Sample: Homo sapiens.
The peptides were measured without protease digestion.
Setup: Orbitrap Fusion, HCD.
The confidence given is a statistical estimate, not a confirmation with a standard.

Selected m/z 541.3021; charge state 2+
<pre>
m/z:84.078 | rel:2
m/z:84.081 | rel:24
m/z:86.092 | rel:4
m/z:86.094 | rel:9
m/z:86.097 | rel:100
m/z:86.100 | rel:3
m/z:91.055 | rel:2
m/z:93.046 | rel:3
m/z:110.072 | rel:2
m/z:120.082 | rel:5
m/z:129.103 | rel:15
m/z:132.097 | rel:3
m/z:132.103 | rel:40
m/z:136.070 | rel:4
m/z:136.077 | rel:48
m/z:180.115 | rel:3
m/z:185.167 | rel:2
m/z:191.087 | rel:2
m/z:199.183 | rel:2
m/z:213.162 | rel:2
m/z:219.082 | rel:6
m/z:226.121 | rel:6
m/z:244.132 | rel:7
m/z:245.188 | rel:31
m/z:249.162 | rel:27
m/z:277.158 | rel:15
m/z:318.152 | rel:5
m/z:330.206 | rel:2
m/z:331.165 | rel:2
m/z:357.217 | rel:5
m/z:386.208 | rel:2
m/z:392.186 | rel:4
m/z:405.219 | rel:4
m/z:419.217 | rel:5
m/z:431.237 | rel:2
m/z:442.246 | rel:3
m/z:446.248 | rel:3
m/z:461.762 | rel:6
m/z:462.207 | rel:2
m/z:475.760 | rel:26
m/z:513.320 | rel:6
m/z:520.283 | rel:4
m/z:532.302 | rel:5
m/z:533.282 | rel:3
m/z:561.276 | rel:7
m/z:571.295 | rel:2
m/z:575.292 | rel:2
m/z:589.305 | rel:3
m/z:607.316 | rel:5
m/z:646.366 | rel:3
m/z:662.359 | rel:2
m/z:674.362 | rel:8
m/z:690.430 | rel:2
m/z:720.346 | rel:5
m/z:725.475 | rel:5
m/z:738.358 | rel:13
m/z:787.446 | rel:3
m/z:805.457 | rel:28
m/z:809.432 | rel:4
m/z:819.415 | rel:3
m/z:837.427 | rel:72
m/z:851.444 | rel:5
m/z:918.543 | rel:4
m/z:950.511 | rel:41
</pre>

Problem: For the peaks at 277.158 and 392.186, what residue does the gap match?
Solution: The spacing of 115.028 matches aspartate (D), whose residue mass is 115.027.

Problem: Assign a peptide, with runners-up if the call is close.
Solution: YLDKSMVLL
Confidence: 99%

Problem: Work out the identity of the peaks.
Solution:
84.081 imm(K-NH3)
86.097 imm(L/I)
132.103 y_1
136.077 imm(Y)
185.167 int. VL-CO
191.087 int. SM-CO
213.162 int. VL
219.082 int. SM
244.132 int. DK
245.188 y_2
249.162 a_2
277.158 b_2
318.152 int. SMV
331.165 int. DKS
357.217 int. LDK
392.186 b_3
419.217 b_7 2+
431.237 int. SMVL
446.248 int. KSMV
462.207 int. DKSM
475.760 b_8 2+
520.283 b_4
532.302 precursor-H2O 2+
589.305 b_5-H2O
607.316 b_5
690.430 y_6
720.346 b_6-H2O
738.358 b_6
787.446 y_7-H2O
805.457 y_7
809.432 a_7
819.415 b_7-H2O
837.427 b_7
918.543 y_8
950.511 b_8

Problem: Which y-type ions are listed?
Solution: y1, y2, y6, y7 and y8.